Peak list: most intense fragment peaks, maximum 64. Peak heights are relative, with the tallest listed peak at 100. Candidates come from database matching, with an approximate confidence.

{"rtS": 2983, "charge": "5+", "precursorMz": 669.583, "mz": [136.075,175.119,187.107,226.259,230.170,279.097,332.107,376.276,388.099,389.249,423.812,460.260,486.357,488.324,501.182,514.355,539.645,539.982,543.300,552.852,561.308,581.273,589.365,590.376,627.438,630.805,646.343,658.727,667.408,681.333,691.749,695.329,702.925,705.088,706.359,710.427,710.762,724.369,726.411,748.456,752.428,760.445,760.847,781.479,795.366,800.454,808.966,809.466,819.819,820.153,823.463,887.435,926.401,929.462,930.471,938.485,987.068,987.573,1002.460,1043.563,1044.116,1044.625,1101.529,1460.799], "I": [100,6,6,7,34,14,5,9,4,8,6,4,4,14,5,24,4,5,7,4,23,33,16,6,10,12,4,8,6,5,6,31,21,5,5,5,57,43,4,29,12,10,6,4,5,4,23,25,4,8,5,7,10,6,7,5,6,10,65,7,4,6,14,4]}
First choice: [TMT6plex]-ETTYYDVLGVK[TMT6plex]PN[Deamidated]ATQEELK[TMT6plex]K[TMT6plex]
Chance of being right: 98%
Lower-ranked matches: none found
Modifications: a TMT 6/10/11-plex tag on the N-terminus, a TMT 6/10/11-plex tag on K11, deamidation on N13, a TMT 6/10/11-plex tag on K20 and a TMT 6/10/11-plex tag on K21; Calculated monoisotopic mass: 3342.8734 Da; Backbone bonds with an ion: 16 of 20; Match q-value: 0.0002; Taxon: Homo sapiens
Peak assignments: 376.276 y1; 423.812 y3^2; 552.852 y5^2; 667.408 y7^2; 702.925 y8^2; 760.445 y9^2; 808.966 y10^2; 539.645 y10^3; 658.727 y11^3; 691.749 y12^3; 710.762 y13^3; 748.456 y14^3; 781.479 y15^3; 819.819 y16^3; 460.260 b2; 561.308 b3; 724.369 b4; 887.435 b5; 1002.460 b6; 1101.529 b7; 800.454 y10-17^2; 543.300 b3-18; 706.359 b4-18; 279.097 internal-YD; 514.355 internal-GVK[TMT6plex]; 627.438 internal-LGVK[TMT6plex]; 136.075 immonium Y; 230.170 intact tag; 539.982 y10^3 iso1; 809.466 y10^2 iso1; 820.153 y16^3 iso1

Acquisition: Taxonomy: Homo sapiens. Conditions of this sample: strain: SaOS-2; material: osteosarcoma cells; tmt mix: MST4 overexpression and empty vector control, three replicates each. Digestion enzyme: trypsin. Setup: Orbitrap Fusion, HCD.